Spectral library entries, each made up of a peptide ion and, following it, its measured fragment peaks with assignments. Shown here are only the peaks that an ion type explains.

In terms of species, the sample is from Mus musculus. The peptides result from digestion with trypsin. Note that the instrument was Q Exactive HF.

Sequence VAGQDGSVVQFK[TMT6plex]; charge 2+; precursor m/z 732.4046
120.081 (272) [Imm-F];
143.118 (287) [a2];
171.113 (431) [b2];
186.087 (228) [int. GQ];
228.134 (113) [b3];
230.170 (999) [intact tag];
242.077 (129) [int. DGS-H2O];
244.092 (129) [int. QD];
257.124 (133) [int. AGQ];
260.088 (78) [int. DGS];
301.114 (155) [int. GQD];
359.156 (67) [int. DGSV];
372.151 (99) [int. AGQD];
376.275 (871) [y1];
523.344 (953) [y2];
633.392 (116) [y3-H2O];
634.376 (271) [y3-NH3];
651.402 (711) [y3];
750.470 (694) [y4];
849.539 (197) [y5];
993.592 (139) [y7];
1108.620 (69) [y8]
Estimated probability: 0.99

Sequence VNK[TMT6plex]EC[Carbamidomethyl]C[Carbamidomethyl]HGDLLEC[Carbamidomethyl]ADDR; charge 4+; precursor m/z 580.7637
133.043 (215) [Imm-C(cam)];
158.093 (135) [y1-NH3];
175.119 (745) [y1];
230.170 (569) [intact tag];
273.119 (116) [y2-NH3];
290.146 (954) [y2];
298.097 (67) [int. C[Carbamidomethyl]H];
310.115 (204) [y5-NH3++];
405.173 (267) [y3];
470.146 (89) [int. C[Carbamidomethyl]HGD];
472.308 (96) [int. NK[TMT6plex]];
476.210 (277) [y4];
487.308 (79) [int. K[TMT6plex]E];
571.377 (75) [b3];
607.784 (118) [b8++];
636.241 (395) [y5];
656.786 (70) [b9-NH3++];
665.298 (999) [b9++];
700.420 (124) [b4];
721.840 (95) [b10++];
747.273 (109) [y6-H2O];
765.284 (188) [y6];
992.487 (101) [a6];
1020.481 (104) [b6]
Estimated probability: 0.99